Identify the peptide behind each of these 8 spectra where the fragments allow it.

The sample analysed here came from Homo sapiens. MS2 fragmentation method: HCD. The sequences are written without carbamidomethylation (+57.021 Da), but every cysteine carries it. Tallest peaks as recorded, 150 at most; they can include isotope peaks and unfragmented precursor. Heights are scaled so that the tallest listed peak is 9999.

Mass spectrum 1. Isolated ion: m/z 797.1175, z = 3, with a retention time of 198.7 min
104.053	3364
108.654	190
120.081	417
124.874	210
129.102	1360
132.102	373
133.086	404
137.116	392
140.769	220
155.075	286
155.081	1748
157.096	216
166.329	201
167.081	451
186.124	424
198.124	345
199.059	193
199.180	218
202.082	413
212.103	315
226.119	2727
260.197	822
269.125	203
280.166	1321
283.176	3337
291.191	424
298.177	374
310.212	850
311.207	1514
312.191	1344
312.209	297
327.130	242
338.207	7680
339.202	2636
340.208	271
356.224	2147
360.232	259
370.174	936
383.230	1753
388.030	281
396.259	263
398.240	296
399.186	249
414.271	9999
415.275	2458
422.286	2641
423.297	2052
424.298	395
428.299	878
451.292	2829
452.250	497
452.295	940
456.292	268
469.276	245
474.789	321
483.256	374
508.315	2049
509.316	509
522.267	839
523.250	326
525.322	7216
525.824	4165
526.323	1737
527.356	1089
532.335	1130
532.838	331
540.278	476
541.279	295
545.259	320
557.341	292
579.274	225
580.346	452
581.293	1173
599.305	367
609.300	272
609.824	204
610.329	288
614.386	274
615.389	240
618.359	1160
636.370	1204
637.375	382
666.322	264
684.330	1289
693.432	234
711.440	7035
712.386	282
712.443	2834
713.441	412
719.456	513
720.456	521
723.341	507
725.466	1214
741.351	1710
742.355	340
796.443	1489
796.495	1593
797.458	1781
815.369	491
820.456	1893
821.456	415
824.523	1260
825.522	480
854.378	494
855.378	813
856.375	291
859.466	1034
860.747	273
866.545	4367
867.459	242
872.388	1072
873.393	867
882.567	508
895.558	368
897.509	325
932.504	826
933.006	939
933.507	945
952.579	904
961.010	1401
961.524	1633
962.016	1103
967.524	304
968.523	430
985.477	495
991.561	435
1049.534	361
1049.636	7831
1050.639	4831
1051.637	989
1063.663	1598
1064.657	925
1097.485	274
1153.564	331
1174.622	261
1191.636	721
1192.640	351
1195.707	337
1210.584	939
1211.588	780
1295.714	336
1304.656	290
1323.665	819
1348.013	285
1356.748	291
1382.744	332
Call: QILLGPNTGLSGGMPGALPSLPGKI at M+1, favoured, 65%; alternatively Q[+0.9840]ILLGPNTGLSGGMPGALPSLPGKI, outside chance, 20%
The extra dalton could be deamidation or an isotope peak.
Peak annotations (best match): [(104.053, "immonium M"), (132.102, "y1"), (155.081, "internal GP"), (186.124, "internal GK"), (202.082, "internal SGG"), (212.103, "internal PN"), (226.119, "internal PGA"), (260.197, "y2"), (269.125, "internal GPN"), (280.166, "internal LPS-18"), (283.176, "internal PGK"), (298.177, "internal LPS"), (338.207, "b3-17"), (339.202, "internal PGAL"), (340.208, "internal PGAL iso1"), (356.224, "y7(2+)"), (370.174, "internal GPNT"), (396.259, "y4-18"), (414.271, "y4"), (415.275, "y4 iso1"), (451.292, "b4-17"), (452.250, "internal PSLPG"), (452.295, "b4-17 iso1"), (483.256, "internal PNTGL"), (508.315, "b5-17"), (509.316, "b5-17 iso1"), (525.322, "y11(2+)"), (525.824, "y11(2+) iso1"), (526.323, "y11(2+) iso2"), (527.356, "y5"), (580.346, "internal PSLPGK"), (614.386, "y6"), (615.389, "y6 iso1"), (693.432, "y7-18"), (711.440, "y7"), (712.443, "y7 iso1"), (713.441, "y7 iso2"), (820.456, "b8-17"), (821.456, "b8-17 iso1"), (824.523, "y8"), (825.522, "y8 iso1"), (895.558, "y9"), (932.504, "y20(2+)"), (933.006, "y20(2+) iso1"), (933.507, "y20(2+) iso2"), (952.579, "y10"), (961.010, "y21(2+)"), (1049.636, "y11"), (1050.639, "y11 iso1"), (1051.637, "y11 iso2"), (1191.636, "b13-17"), (1192.640, "b13-17 iso1")]

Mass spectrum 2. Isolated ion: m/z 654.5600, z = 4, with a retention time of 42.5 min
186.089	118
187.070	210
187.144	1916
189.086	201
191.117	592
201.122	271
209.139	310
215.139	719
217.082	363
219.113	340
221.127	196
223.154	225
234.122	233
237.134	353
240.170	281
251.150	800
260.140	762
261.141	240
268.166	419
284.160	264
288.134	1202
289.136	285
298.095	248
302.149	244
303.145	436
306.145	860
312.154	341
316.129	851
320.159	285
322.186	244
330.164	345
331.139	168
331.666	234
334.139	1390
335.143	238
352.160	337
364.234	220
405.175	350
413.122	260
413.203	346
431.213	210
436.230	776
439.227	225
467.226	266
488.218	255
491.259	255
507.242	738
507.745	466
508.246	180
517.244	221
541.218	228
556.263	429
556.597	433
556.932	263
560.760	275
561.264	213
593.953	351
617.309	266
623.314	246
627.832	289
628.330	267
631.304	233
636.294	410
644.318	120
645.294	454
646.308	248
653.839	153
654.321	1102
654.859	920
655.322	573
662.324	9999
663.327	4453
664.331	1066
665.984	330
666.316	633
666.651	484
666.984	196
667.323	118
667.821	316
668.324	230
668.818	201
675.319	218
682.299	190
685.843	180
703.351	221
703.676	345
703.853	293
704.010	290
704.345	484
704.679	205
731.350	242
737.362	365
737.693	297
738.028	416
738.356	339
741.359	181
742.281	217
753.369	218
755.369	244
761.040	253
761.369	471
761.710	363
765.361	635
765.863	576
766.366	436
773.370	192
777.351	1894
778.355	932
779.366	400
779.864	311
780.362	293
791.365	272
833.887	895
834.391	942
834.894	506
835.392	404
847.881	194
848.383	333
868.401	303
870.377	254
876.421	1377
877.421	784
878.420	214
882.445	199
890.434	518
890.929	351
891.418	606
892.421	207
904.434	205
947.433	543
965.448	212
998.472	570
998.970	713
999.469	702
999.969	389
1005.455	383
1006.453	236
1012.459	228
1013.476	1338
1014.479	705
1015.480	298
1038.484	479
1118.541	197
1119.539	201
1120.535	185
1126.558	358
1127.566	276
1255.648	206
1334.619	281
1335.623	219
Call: [+43.0058]-TFSQLSELHCDKLHVDPENFR, probable, 90%
Peak annotations: [(189.086, "internal SE-28"), (201.122, "internal LS"), (209.139, "internal HV-28"), (217.082, "internal SE"), (223.154, "internal LH-28"), (237.134, "internal HV"), (251.150, "internal LH"), (298.095, "internal HC"), (312.154, "internal VDP"), (322.186, "y2"), (330.164, "internal LSE"), (331.666, "y5(2+)"), (352.160, "internal HVD"), (413.122, "internal HCD"), (436.230, "y3"), (467.226, "internal SELH"), (507.242, "y8(2+)"), (507.745, "y8(2+) iso1"), (508.246, "y8(2+) iso2"), (517.244, "internal CDKL"), (541.218, "internal HCDK"), (556.263, "y13(3+)"), (556.597, "y13(3+) iso1"), (556.932, "y13(3+) iso2"), (593.953, "y14(3+)"), (627.832, "y10(2+)"), (628.330, "y10(2+) iso1"), (644.318, "y5-18"), (645.294, "y5-17"), (662.324, "y5"), (663.327, "y5 iso1"), (664.331, "y5 iso2"), (665.984, "y16(3+)"), (666.316, "y16(3+) iso1"), (666.651, "y16(3+) iso2"), (666.984, "y16(3+) iso3"), (703.676, "y17(3+)"), (704.010, "y17(3+) iso1"), (704.345, "y17(3+) iso2"), (704.679, "y17(3+) iso3"), (765.361, "y12(2+)"), (765.863, "y12(2+) iso1"), (766.366, "y12(2+) iso2"), (777.351, "y6"), (778.355, "y6 iso1"), (833.887, "y13(2+)"), (834.391, "y13(2+) iso1"), (834.894, "y13(2+) iso2"), (835.392, "y13(2+) iso3"), (876.421, "y7"), (877.421, "y7 iso1"), (878.420, "y7 iso2"), (890.434, "y14(2+)"), (890.929, "y14(2+) iso1"), (998.472, "y16(2+)"), (998.970, "y16(2+) iso1"), (999.469, "y16(2+) iso2"), (999.969, "y16(2+) iso3"), (1013.476, "y8"), (1014.479, "y8 iso1"), (1015.480, "y8 iso2"), (1126.558, "y9"), (1127.566, "y9 iso1")]

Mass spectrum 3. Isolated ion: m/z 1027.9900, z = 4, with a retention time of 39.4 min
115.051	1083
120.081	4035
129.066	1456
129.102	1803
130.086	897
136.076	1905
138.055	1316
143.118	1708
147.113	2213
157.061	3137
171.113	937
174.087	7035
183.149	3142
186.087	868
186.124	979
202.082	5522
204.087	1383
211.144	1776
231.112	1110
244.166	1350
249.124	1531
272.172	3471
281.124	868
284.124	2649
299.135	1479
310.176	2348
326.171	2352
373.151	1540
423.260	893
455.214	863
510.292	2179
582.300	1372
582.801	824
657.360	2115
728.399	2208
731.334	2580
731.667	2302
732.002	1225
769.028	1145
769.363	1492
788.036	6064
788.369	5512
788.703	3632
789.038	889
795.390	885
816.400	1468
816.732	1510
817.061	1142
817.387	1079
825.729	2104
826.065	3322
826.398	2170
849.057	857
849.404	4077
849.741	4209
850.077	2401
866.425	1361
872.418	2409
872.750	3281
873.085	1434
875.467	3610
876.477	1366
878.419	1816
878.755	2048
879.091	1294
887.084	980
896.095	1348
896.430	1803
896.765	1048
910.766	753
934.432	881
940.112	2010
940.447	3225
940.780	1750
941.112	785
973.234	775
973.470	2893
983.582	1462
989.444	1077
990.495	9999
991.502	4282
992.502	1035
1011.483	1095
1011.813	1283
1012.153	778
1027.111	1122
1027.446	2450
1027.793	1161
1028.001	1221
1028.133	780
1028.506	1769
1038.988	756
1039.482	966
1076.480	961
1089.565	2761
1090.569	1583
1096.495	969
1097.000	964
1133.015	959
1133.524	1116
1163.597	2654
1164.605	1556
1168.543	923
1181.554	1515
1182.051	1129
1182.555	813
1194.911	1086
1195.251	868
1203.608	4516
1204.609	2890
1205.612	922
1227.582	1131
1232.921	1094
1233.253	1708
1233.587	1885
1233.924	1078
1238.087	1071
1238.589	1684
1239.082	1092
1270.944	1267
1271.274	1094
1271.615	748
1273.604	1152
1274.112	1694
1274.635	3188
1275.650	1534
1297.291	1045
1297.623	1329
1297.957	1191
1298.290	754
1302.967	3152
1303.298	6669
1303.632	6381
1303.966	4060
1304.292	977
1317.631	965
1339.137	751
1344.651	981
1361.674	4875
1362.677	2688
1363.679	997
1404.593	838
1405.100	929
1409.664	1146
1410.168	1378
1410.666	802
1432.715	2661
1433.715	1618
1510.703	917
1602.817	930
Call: NSPLDEEN[+0.9840]LTQENQDRGTHVDLGLASANVDFAFSLYK, outside chance, 35%; alternatively NSPLDEENLTQEN[+0.9840]QDRGTHVDLGLASANVDFAFSLYK, outside chance, 25%; alternatively NSPLDEENLTQ[+0.9840]ENQDRGTHVDLGLASANVDFAFSLYK, outside chance, 15%; alternatively NSPLDEENLTQENQ[+0.9840]DRGTHVDLGLASANVDFAFSLYK, outside chance, 15%
Same sequence; the site is what is uncertain.
Peak annotations (best match): [(120.081, "immonium F"), (129.102, "y1-18"), (130.086, "y1-17"), (136.076, "immonium Y"), (143.118, "internal LG-28"), (147.113, "y1"), (171.113, "internal LG"), (174.087, "a2"), (183.149, "internal PL-28"), (186.087, "internal AN"), (202.082, "b2"), (211.144, "internal PL"), (281.124, "b3-18"), (299.135, "b3"), (310.176, "y2"), (326.171, "internal PLD"), (423.260, "y3"), (455.214, "internal PLDE"), (510.292, "y4"), (657.360, "y5"), (728.399, "y6"), (875.467, "y7"), (876.477, "y7 iso1"), (973.470, "y8-17"), (990.495, "y8"), (991.502, "y8 iso1"), (992.502, "y8 iso2"), (1089.565, "y9"), (1090.569, "y9 iso1"), (1203.608, "y10"), (1204.609, "y10 iso1"), (1205.612, "y10 iso2"), (1274.635, "y11"), (1361.674, "y12"), (1362.677, "y12 iso1"), (1363.679, "y12 iso2"), (1432.715, "y13"), (1433.715, "y13 iso1"), (1510.703, "b28(2+)"), (1602.817, "y15")]

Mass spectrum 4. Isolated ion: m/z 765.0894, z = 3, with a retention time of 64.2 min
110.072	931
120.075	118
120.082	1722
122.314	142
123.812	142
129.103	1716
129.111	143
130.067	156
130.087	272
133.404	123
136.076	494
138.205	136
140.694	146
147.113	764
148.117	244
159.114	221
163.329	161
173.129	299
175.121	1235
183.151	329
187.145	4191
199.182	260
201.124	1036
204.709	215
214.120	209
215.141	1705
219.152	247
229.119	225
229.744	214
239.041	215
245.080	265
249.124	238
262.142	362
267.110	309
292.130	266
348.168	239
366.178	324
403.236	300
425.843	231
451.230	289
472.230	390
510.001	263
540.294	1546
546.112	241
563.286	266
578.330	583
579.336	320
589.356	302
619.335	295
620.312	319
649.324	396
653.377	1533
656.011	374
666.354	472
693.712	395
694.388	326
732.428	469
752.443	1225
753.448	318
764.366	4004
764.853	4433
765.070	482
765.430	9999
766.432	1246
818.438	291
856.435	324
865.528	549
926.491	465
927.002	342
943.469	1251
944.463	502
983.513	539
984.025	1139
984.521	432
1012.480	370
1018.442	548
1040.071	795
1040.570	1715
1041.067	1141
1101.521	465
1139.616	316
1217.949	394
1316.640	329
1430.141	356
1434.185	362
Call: TILNSGEDKIEDILVLHLDR, secure, 99%
Peak annotations: [(110.072, "immonium H"), (175.121, "y1"), (187.145, "a2"), (215.141, "b2"), (262.142, "y4-17(2+)"), (366.178, "internal HLD"), (403.236, "y3"), (540.294, "y4"), (649.324, "b12-18(2+)"), (653.377, "y5"), (693.712, "y18(3+)"), (732.428, "y12(2+)"), (752.443, "y6"), (753.448, "y6 iso1"), (865.528, "y7"), (926.491, "y16(2+)"), (983.513, "y17(2+)"), (1040.071, "y18(2+)"), (1040.570, "y18(2+) iso1"), (1041.067, "y18(2+) iso2")]

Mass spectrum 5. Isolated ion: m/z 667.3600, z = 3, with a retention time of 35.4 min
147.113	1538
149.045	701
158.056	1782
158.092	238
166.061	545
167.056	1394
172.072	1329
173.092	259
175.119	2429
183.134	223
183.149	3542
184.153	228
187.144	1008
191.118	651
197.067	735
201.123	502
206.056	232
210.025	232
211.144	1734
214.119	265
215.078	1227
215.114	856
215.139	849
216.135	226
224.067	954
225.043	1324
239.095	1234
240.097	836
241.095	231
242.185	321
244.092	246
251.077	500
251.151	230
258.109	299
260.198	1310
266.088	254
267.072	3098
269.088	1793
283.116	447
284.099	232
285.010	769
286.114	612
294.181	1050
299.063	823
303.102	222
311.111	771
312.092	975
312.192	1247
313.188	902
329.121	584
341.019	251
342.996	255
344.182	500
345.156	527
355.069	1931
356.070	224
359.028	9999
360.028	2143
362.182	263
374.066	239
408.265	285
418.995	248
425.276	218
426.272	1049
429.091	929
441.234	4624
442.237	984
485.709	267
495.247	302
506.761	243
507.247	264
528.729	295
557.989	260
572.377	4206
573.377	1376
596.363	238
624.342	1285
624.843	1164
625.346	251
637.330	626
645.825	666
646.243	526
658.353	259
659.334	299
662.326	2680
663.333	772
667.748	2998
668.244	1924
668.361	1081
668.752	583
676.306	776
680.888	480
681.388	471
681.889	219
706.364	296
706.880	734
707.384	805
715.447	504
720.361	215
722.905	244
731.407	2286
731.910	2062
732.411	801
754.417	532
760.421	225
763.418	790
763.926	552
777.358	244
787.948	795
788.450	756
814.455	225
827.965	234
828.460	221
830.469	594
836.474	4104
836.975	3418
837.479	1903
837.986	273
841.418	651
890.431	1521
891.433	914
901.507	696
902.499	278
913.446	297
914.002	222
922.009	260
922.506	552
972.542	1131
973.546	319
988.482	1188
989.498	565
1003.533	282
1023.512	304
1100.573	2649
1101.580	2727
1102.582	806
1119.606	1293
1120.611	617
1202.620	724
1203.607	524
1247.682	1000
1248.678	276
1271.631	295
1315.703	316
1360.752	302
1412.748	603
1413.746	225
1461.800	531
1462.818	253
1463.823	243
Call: [+43.0058]-NGNPITIFQERDPSKIK, secure, 99%
Peak annotations: [(147.113, "y1"), (158.056, "b1"), (197.067, "b2-18"), (215.078, "b2"), (242.185, "y2-18"), (260.198, "y2"), (294.181, "internal PIT-18"), (311.111, "b3-18"), (312.092, "b3-17"), (312.192, "internal PIT"), (313.188, "internal PSK"), (329.121, "b3"), (425.276, "internal PITI"), (426.272, "internal PSKI"), (557.989, "y14(3+)"), (572.377, "y5"), (573.377, "y5 iso1"), (624.342, "y10(2+)"), (624.843, "y10(2+) iso1"), (625.346, "y10(2+) iso2"), (680.888, "y11(2+)"), (681.388, "y11(2+) iso1"), (681.889, "y11(2+) iso2"), (731.407, "y12(2+)"), (731.910, "y12(2+) iso1"), (732.411, "y12(2+) iso2"), (787.948, "y13(2+)"), (788.450, "y13(2+) iso1"), (827.965, "y14-17(2+)"), (828.460, "y14-17(2+) iso1"), (836.474, "y14(2+)"), (836.975, "y14(2+) iso1"), (837.479, "y14(2+) iso2"), (837.986, "y14(2+) iso3"), (922.009, "y16(2+)"), (922.506, "y16(2+) iso1"), (972.542, "y8"), (973.546, "y8 iso1"), (1247.682, "y10"), (1248.678, "y10 iso1"), (1360.752, "y11"), (1461.800, "y12")]

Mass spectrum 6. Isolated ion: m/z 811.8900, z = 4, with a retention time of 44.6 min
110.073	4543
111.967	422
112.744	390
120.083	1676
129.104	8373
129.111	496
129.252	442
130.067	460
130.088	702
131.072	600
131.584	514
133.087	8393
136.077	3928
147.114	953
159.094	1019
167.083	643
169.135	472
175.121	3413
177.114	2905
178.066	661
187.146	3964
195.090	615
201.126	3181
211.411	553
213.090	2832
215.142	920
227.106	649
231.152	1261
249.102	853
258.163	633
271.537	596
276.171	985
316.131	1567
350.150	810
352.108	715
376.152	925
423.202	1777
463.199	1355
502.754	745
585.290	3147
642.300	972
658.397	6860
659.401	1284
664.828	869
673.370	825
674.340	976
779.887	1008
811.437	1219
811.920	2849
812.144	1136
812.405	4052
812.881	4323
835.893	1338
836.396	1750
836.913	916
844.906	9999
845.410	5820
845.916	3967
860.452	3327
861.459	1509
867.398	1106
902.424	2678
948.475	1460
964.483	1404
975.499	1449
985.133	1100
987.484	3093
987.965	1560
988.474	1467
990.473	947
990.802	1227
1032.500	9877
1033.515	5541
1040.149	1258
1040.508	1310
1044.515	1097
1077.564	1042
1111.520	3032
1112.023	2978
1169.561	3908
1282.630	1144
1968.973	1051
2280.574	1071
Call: KFWEVISDEHGIDPTGTYHGDSDLQLER, probable, 90%
Peak annotations: [(110.073, "immonium H"), (120.083, "immonium F"), (136.077, "immonium Y"), (159.094, "immonium W"), (175.121, "y1"), (195.090, "internal HG"), (201.126, "internal IS"), (213.090, "internal DP"), (258.163, "b2-18"), (276.171, "b2"), (316.131, "internal WE"), (423.202, "internal HGID"), (463.199, "internal FWE"), (585.290, "y10(2+)"), (658.397, "y5"), (659.401, "y5 iso1"), (664.828, "b11(2+)"), (835.893, "y15-18(2+)"), (836.396, "y15-17(2+)"), (844.906, "y15(2+)"), (845.410, "y15(2+) iso1"), (845.916, "y15(2+) iso2"), (860.452, "y7"), (861.459, "y7 iso1"), (902.424, "y16(2+)"), (975.499, "y8"), (987.484, "b8-18"), (990.473, "y26(3+)"), (990.802, "y26(3+) iso1"), (1032.500, "y9"), (1111.520, "y20-18(2+)"), (1112.023, "y20-18(2+) iso1"), (1169.561, "y10")]

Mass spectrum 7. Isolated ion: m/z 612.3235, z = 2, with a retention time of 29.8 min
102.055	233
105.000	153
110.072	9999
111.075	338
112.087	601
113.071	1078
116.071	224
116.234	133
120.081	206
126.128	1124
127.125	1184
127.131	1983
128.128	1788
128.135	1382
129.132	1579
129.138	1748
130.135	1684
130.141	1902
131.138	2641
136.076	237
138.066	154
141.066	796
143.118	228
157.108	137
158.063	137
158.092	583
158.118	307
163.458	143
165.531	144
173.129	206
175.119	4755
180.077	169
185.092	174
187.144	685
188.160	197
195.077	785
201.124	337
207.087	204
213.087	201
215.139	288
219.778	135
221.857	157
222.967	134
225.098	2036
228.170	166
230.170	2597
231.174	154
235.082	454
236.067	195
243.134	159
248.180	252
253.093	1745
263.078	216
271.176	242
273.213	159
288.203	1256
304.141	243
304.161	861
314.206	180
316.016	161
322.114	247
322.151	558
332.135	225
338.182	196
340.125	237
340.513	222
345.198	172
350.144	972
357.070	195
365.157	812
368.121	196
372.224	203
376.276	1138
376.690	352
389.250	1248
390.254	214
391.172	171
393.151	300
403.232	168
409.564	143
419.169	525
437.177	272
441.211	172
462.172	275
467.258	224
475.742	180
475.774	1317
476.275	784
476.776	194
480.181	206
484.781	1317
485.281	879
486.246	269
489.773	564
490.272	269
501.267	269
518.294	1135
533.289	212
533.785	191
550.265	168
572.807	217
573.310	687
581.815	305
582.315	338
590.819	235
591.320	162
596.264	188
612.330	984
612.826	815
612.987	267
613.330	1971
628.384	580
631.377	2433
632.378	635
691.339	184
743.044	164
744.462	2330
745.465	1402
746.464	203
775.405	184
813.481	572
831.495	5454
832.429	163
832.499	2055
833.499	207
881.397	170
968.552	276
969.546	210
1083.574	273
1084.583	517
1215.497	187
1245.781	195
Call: [+43.0058]-PDHSIIETLR, secure, 99%
Peak annotations: [(102.055, "immonium E"), (110.072, "immonium H"), (111.075, "immonium H iso1"), (112.087, "immonium R-17"), (113.071, "a1"), (141.066, "b1"), (157.108, "y1-18"), (158.092, "y1-17"), (173.129, "internal SI-28"), (175.119, "y1"), (187.144, "internal TL-28"), (201.124, "internal SI"), (207.087, "internal HS-18"), (215.139, "internal TL"), (225.098, "internal HS"), (243.134, "internal IE"), (253.093, "internal DH"), (271.176, "y2-17"), (288.203, "y2"), (314.206, "internal SII"), (322.114, "internal DHS-18"), (338.182, "internal HSI"), (340.125, "internal DHS"), (365.157, "a3"), (372.224, "y3-17"), (389.250, "y3"), (390.254, "y3 iso1"), (393.151, "b3"), (462.172, "b4-18"), (475.774, "y8-18(2+)"), (476.275, "y8-18(2+) iso1"), (476.776, "y8-18(2+) iso2"), (480.181, "b4"), (484.781, "y8(2+)"), (485.281, "y8(2+) iso1"), (501.267, "y4-17"), (518.294, "y4"), (533.289, "y9-18(2+)"), (631.377, "y5"), (632.378, "y5 iso1"), (744.462, "y6"), (745.465, "y6 iso1"), (746.464, "y6 iso2"), (813.481, "y7-18"), (831.495, "y7"), (832.499, "y7 iso1"), (833.499, "y7 iso2"), (968.552, "y8"), (1083.574, "y9")]

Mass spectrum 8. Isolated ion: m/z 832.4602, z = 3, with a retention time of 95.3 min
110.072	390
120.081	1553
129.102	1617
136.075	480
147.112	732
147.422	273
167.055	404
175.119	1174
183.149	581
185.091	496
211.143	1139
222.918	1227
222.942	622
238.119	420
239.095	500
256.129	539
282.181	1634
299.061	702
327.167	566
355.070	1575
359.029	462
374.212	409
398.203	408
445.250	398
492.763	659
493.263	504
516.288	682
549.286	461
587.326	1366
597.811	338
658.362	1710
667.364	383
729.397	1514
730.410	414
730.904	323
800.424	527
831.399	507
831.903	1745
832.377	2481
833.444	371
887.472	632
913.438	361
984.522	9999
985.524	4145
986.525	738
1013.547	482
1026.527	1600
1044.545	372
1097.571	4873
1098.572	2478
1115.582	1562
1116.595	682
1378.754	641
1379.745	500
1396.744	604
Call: GLSVPN[+0.9840]VHGALAPLAIPSAAAAAAAAGR, favoured, 80%; alternatively GLSVPNVHGALAPLAIPSAAAAAAAAGR at M+1, outside chance, 10%
The extra dalton could be deamidation or an isotope peak.
Peak annotations (best match): [(110.072, "immonium H"), (175.119, "y1"), (183.149, "internal PL-28"), (185.091, "internal PS"), (211.143, "internal PL"), (238.119, "internal PSA-18"), (256.129, "internal PSA"), (282.181, "internal LAP"), (327.167, "internal PSAA"), (374.212, "y4"), (398.203, "internal PSAAA"), (445.250, "y5"), (492.763, "y12(2+)"), (493.263, "y12(2+) iso1"), (516.288, "y6"), (587.326, "y7"), (658.362, "y8"), (729.397, "y9"), (800.424, "y10"), (887.472, "y11"), (984.522, "y12"), (985.524, "y12 iso1"), (986.525, "y12 iso2")]